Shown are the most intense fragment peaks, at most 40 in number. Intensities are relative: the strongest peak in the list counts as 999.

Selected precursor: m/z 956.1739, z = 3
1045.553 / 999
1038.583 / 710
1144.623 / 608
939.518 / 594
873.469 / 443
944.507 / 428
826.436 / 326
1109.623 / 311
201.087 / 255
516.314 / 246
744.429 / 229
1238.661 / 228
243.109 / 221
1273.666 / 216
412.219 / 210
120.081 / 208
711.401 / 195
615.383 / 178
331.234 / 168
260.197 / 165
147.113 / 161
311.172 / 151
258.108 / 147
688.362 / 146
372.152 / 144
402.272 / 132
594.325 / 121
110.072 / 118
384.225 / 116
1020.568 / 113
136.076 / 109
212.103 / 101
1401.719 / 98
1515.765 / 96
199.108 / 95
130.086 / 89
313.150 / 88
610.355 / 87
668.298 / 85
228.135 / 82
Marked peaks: y1 (147.113), y2 (260.197), y3 (331.234), y4 (402.272), y5 (516.314), y6 (615.383), y7 (744.429), y8 (873.469), y9 (944.507), y10 (1045.553), y11 (1144.623), y12 (1273.666), y13 (1401.719), y14 (1515.765), b2 (199.108), b3 (313.150), b4 (412.219), b7 (711.401), b8 (826.436), b9 (939.518), b10 (1038.583), b11 (1109.623), b12 (1238.661), y1-NH3 (130.086), b6-H2O (594.325), b10-H2O (1020.568), a4 (384.225), int. AE (201.087), int. PN (212.103), int. LN (228.135), int. NQ (243.109), int. QE (258.108), int. PNV (311.172), int. NQE (372.152), int. PNVSLV (610.355)
Top candidate: TPNVSLVDLVAELNQEVTAEEVNAALK
How sure: very high
Cleavages seen: 23 of 26; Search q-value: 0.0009; Protein match: Glyceraldehyde-3-phosphate dehydrogenase 1 (gapA, P09124); Protein positions: 236-262; Species: Bacillus subtilis; Neutral mass: 2865.500 Da

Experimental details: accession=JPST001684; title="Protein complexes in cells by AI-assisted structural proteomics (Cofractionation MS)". Origin (species): Bacillus subtilis subsp. subtilis str. 168. Experimental condition: strain: 168. Proteins were cut into peptides with trypsin. Recorded on Q Exactive.